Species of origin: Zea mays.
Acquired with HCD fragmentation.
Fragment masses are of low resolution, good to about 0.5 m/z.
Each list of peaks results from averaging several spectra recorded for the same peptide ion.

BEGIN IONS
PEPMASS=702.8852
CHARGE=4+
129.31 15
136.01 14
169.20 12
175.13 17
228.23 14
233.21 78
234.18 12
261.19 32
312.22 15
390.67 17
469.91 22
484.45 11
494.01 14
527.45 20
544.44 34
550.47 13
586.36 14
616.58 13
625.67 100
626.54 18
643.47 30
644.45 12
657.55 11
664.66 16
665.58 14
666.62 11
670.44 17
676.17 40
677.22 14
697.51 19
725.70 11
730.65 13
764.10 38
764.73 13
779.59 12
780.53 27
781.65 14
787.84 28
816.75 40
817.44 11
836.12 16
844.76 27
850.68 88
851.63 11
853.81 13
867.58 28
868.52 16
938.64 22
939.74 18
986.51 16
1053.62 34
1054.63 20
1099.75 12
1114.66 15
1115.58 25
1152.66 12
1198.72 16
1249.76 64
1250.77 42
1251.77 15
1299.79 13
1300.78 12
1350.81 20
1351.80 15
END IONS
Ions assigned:
  175.13 y1 +R
  544.44 y5
  643.47 y6 +V
  780.53 y7 +H
  867.58 y8 +S
  938.64 y9 +A
  469.91 y9++
  1053.62 y10 +D
  1152.66 y11 +V
  1249.76 y12 +P
  625.67 y12++
  1350.81 y13 +T
  676.17 y13++
  725.70 y14++ +V
  764.10 y21+++
  787.84 y22+++ +A
  816.75 y23+++ +S
  261.19 b2 +LF
  233.21 a2
  527.45 y10++ or y5-NH3
  644.45 y6 isotope
  781.65 y7 isotope
  868.52 y8 isotope
  1054.63 y10 isotope
  1250.77 y12 isotope
  1351.80 y13 isotope
Possible sequences: {"LFTSATVRPLC(cam)IVTPVDASHVQAAVR": "secure"}
PTMs: carbamidomethylation on C11 | Formula: C124H206N36O36S | Intensity explained: 56%